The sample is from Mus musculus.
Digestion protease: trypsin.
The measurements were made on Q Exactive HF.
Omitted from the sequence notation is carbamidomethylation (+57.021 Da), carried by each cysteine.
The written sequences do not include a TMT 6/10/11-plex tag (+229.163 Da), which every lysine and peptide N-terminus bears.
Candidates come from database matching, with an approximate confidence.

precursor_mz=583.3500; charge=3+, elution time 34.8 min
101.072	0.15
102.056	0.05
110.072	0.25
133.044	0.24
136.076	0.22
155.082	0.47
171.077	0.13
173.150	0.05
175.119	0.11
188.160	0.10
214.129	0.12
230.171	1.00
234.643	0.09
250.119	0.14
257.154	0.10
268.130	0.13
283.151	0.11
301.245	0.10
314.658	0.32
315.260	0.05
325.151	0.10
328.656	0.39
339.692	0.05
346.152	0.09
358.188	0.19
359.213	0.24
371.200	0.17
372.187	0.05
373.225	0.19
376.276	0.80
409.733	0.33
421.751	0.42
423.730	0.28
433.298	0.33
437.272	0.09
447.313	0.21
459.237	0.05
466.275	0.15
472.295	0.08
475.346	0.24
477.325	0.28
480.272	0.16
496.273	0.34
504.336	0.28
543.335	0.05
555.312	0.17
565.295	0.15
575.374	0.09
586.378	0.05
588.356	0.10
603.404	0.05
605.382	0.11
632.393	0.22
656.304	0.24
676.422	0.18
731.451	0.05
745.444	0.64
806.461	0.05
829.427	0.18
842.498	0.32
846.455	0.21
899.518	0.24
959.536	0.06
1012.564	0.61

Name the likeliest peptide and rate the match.
TRTEELIAQTK
Posterior probability: 99%

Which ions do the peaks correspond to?
imm(Q): 101.072
imm(E): 102.056
tag ion: 230.171
b4^2: 359.213
y1: 376.276
b5^2: 423.730
y2: 477.325
b6^2: 480.272
y3: 605.382
y4: 676.422
b5-17: 829.427
b5: 846.455
b6: 959.536